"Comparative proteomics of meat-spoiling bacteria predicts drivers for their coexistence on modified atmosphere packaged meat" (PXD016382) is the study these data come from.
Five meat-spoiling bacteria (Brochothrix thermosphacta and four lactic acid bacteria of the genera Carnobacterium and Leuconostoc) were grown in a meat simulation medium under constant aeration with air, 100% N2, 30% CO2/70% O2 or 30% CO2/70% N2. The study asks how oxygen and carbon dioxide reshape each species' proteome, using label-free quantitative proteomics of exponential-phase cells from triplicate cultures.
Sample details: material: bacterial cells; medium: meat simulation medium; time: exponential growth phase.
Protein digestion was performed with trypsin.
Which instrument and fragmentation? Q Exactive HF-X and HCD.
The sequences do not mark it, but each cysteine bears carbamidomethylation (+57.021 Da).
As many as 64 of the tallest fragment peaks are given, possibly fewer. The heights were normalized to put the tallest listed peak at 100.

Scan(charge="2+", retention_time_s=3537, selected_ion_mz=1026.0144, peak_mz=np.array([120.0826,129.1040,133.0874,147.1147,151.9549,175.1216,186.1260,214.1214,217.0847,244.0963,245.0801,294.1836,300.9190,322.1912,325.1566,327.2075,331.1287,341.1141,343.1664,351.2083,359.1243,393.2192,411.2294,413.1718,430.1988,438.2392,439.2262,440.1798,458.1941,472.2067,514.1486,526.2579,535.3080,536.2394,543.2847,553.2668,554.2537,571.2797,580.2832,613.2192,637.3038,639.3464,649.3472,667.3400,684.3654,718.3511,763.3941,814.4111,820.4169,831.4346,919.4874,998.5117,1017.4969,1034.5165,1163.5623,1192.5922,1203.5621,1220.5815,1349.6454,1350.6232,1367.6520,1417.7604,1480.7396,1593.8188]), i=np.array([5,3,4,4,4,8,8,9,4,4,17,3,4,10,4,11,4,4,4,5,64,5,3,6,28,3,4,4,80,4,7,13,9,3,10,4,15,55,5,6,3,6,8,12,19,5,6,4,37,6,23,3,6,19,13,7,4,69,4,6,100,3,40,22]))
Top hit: DENVLIFGEDVGNNGGVFR
Estimated probability: 99%
Error: +18.8 ppm
Explained intensity: 87%
Bonds covered: 15 of 18
Identified fragments: 120.08 is immonium F, 175.12 is y(1), 186.13 is internal NV-CO, 214.12 is internal NV, 217.08 is a(2), 244.10 is internal EN, 245.08 is b(2), 322.19 is y(2), 325.16 is internal ENV-H2O, 327.21 is internal NVL, 331.13 is a(3), 341.11 is b(3)-H2O, 343.17 is internal ENV, 359.12 is b(3), 430.20 is a(4), 440.18 is b(4)-H2O, 458.19 is b(4), 535.31 is y(5), 543.28 is a(5), 553.27 is b(5)-H2O, 554.25 is b(5)-NH3, 571.28 is b(5), 649.35 is y(6), 667.34 is b(6)-NH3, 684.37 is b(6), 763.39 is y(7), 814.41 is b(7)-NH3, 820.42 is y(8), 831.43 is b(7), 919.49 is y(9), 1017.50 is b(9), 1034.52 is y(10), 1163.56 is y(11), 1203.56 is y(12)-NH3, 1220.58 is y(12), 1349.65 is y(13)-H2O, 1350.62 is y(13)-NH3, 1367.65 is y(13), 1480.74 is y(14), 1593.82 is y(15)